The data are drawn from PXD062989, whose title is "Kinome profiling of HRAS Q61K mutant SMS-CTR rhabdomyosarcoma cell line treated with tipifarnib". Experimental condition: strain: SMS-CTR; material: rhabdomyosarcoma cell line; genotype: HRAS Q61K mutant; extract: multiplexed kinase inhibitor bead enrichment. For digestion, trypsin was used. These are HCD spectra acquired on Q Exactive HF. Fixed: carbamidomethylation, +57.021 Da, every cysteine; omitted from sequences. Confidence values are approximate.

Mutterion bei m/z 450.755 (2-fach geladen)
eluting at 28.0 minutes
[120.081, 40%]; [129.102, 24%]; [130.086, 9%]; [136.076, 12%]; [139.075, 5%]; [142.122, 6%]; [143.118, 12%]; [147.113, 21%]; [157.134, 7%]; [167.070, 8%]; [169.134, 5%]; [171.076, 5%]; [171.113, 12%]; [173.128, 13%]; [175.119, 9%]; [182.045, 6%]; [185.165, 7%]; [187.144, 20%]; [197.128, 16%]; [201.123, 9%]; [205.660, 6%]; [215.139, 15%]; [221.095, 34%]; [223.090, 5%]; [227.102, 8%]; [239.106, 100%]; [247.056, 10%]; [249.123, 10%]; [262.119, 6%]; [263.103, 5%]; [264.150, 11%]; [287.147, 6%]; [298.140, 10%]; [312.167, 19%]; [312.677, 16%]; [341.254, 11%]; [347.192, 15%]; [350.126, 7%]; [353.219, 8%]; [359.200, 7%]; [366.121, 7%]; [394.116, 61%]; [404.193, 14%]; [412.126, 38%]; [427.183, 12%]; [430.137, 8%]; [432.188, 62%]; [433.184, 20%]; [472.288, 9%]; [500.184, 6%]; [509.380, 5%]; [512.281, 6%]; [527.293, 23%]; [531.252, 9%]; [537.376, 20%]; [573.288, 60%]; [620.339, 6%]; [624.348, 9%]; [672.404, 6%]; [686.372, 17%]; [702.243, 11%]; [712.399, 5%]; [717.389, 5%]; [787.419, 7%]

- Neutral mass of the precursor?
  899.495 Da, which is the difference m/z − 1.00728 multiplied by 2.

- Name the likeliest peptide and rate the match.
  1) LTIPEAEK 0.99

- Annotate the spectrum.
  {"573.288": "y5", "129.102": "y1-H2O", "147.113": "y1", "187.144": "a2", "686.372": "y6", "197.128": "b2-H2O", "215.139": "b2", "347.192": "y3", "130.086": "y1-NH3", "787.419": "y7", "287.147": "y5++"}